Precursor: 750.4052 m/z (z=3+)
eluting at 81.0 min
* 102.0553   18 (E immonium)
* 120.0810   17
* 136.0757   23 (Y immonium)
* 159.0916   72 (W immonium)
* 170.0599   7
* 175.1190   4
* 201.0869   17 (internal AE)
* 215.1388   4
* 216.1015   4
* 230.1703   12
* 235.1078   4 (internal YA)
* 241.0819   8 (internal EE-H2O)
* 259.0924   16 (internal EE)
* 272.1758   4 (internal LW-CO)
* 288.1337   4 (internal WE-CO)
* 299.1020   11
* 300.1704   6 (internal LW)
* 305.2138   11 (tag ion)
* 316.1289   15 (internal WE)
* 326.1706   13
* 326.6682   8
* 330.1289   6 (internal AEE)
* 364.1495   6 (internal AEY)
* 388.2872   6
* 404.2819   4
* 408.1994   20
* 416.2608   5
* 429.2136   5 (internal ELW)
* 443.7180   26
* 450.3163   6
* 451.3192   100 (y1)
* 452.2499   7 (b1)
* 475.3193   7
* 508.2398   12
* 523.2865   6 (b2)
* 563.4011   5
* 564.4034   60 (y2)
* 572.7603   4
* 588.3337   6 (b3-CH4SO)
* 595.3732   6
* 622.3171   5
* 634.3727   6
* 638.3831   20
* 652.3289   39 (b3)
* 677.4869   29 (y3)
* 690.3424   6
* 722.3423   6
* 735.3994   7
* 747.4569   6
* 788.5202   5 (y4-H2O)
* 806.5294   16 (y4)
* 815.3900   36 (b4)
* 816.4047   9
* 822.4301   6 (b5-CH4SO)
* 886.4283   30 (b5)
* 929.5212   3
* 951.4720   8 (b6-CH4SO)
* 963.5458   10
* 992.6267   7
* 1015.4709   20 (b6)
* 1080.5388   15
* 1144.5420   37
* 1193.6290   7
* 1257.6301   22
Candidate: (+304.21)-M(+15.99)AEYAEELWELLK(+304.21) (very high, 99%)
Modifications: a TMTpro tag on the N-terminus, oxidation on M1 and a TMTpro tag on K13; Theoretical neutral mass: 2248.1947 Da; Precursor mass error: -0.4 ppm; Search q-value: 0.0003

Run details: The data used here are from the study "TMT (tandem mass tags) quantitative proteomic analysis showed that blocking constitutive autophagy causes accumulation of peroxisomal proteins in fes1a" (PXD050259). The sample analysed here came from Arabidopsis thaliana. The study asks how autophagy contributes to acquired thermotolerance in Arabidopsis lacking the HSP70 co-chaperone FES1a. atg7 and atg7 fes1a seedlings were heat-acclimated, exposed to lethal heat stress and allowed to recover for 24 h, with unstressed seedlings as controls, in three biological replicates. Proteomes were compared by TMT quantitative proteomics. Sample conditions: material: seedlings; medium: MS solid medium. Digestion enzyme: trypsin. Measured on Q Exactive HF (HCD).